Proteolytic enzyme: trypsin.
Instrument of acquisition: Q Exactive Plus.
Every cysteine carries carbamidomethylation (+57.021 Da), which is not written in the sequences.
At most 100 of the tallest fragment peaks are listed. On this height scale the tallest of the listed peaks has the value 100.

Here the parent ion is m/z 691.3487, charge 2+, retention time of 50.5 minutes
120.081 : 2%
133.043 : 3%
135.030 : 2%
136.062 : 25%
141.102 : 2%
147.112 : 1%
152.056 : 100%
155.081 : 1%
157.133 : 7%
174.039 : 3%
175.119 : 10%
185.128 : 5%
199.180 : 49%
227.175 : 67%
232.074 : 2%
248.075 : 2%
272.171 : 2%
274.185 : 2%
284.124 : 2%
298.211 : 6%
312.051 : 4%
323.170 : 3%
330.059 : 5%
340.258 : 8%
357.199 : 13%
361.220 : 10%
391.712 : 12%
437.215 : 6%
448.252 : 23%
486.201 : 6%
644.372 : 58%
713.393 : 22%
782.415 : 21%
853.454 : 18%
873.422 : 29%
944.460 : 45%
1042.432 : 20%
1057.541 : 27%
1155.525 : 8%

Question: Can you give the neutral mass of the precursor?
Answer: The m/z less the proton mass (1.00728), all multiplied by 2, is 1380.683 Da.

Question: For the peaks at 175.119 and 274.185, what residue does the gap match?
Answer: The gap is 99.066, which matches valine (V), residue mass 99.068.

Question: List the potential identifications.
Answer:
1) ILIACS[Phospho]PVSSVR (0.99)

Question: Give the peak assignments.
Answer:
133.043	immonium C(cam)
157.133	int IA-CO
175.119	y1
185.128	int IA
199.180	a2
227.175	b2
232.074	int AC
274.185	y2
298.211	int LIA
340.258	b3
357.199	y7-H3PO4++
361.220	y3
437.215	y8-H3PO4++
448.252	y4
486.201	y8++
644.372	y6
713.393	y7-H3PO4
873.422	y8-H3PO4
944.460	y9-H3PO4
1042.432	y9
1057.541	y10-H3PO4
1155.525	y10

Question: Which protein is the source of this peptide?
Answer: Deoxynucleotidyltransferase terminal-interacting protein 2 (DNTTIP2, Q5QJE6), residues 112 to 123.

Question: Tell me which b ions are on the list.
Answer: b2 and b3.

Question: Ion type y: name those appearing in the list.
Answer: y1, y2, y3, y4, y6, y8, y9 and y10.